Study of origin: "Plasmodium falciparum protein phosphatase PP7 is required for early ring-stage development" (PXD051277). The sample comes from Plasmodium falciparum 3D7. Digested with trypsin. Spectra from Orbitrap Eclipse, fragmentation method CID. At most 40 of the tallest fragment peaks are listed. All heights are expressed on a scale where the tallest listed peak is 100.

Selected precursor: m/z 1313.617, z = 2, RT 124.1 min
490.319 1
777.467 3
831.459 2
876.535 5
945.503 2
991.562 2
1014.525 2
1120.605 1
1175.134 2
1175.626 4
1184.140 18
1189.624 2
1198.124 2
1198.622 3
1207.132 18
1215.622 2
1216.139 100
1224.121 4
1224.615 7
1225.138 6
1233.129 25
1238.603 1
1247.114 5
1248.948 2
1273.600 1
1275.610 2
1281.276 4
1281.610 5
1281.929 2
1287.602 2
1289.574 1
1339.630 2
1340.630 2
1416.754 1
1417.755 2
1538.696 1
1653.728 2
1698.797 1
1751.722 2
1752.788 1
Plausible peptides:
* (tmt)-NM(ox)NLLNS(ph)NIS(ph)EDVSSINK(tmt) [90%]
Elemental formula: C97[13C]8H180N26[15N]2O43P2S
Calculated mass: 2625.2164 Da
Protein: Sox C-terminal domain-containing protein (PF3D7_1138000, Q8IHY4)
Neutral mass: 2625.219 Da
What each peak is:
m/z 490.32: y2
m/z 777.47: y5
m/z 831.46: b5
m/z 876.54: y6
m/z 945.50: b6
m/z 991.56: y7
m/z 1014.53: b7-H3PO4
m/z 1120.61: y8
m/z 1189.62: y9-H3PO4
m/z 1281.61: p-CH4SO²⁺
m/z 1287.60: y9
m/z 1339.63: b9
m/z 1340.63: b9 13C
m/z 1416.75: y11-H3PO4
m/z 1417.76: y11-H3PO4 13C